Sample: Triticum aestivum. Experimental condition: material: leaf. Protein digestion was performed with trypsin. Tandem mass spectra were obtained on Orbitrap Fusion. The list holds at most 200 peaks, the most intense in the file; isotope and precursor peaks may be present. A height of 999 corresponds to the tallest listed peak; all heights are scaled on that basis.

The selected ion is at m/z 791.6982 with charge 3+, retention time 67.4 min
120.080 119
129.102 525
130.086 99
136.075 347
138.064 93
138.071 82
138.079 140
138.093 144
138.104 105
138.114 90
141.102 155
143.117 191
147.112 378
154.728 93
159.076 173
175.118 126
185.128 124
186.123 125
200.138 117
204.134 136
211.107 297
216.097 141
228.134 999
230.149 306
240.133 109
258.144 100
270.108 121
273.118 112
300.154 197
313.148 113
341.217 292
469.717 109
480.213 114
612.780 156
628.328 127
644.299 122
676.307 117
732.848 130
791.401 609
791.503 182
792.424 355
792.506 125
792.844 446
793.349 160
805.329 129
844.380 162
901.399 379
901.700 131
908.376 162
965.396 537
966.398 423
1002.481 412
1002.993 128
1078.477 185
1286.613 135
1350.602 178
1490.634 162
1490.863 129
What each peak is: 147.112 y1+ +K, 480.213 y4+ +DAM[Oxidation], 908.376 y8+, 965.396 y9+ +G, 1078.477 y10+ +L, 228.134 b2+ +VQ, 341.217 b3+ +L, 628.328 b6+ +ADT, 129.102 y1-H2O+, 130.086 y1-NH3+, 230.149 y2-CH4SO+, 844.380 y8-CH4SO+, 901.399 y9-CH4SO+, 211.107 b2-NH3+, 200.138 a2+, 300.154 int LAD, 136.075 imm Y, 966.398 y9+ M+1
Sequences that fit:
1. VQLADTYM[Oxidation]SQAALGDANQDAM[Oxidation]K - 0.90
Molecular formula: C97H157N27O38S2 | Monoisotopic mass: 2372.0624 Da | Precursor mass error: +4.4 ppm | Share of listed intensity explained: 46% | Bonds covered: 8 of 21 | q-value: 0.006 | Residues whose order the peaks leave open: V1-Q2, A4-T6, Y7-A12, D15-Q18, D19-M21